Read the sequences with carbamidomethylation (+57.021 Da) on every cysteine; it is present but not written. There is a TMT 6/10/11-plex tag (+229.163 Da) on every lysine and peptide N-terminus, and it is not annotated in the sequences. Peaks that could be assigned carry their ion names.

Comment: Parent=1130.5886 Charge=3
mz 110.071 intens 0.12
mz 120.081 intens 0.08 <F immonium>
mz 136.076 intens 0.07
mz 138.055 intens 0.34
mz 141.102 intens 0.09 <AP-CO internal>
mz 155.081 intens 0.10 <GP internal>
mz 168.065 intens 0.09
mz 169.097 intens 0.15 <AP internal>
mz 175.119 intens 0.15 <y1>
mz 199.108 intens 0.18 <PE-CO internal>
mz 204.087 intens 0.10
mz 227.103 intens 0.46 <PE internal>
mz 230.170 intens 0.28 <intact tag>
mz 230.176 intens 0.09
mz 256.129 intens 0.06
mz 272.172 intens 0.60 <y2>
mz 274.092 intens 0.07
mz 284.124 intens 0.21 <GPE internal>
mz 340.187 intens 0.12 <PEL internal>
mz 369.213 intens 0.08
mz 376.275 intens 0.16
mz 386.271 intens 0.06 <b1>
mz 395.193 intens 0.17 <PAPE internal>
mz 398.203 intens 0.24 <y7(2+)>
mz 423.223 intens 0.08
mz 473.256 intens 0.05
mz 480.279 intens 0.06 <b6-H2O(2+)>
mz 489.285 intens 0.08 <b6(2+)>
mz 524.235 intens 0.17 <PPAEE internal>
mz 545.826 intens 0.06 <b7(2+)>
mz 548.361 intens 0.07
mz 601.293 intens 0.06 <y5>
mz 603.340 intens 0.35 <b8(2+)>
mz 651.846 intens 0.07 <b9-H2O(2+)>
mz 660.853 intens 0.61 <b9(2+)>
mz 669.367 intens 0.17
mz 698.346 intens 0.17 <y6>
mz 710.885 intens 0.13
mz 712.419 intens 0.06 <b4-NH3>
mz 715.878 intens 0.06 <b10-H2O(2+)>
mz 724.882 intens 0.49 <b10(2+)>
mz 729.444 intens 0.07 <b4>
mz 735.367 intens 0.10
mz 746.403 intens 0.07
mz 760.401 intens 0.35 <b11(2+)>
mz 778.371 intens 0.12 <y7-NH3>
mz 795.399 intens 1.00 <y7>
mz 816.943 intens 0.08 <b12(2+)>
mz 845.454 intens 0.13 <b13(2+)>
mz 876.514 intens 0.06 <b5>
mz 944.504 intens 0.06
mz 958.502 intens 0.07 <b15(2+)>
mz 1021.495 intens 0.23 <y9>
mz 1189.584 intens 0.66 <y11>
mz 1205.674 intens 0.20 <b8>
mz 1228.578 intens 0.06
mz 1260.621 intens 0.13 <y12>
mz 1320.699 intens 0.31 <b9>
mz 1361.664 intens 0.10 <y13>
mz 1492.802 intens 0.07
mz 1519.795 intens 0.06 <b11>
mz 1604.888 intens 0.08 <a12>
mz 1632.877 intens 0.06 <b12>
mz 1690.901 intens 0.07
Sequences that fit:
  RETLFTLDDQALGPELTAPAPEPPAEEPR 0.99
PTMs: only the fixed ones | Mass error: +2.5 ppm | Matched intensity: 81% | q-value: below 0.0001 | Source protein: Conserved oligomeric Golgi complex subunit 8 (COG8, Q96MW5) | Protein positions: 559-587 | Species: Homo sapiens

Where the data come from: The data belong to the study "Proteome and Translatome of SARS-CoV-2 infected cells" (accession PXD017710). Taxon: Homo sapiens. Recorded for this sample: run type: fraction series; material: cells; fraction: 3. Enzyme: trypsin. Spectra from Q Exactive HF, fragmentation method HCD.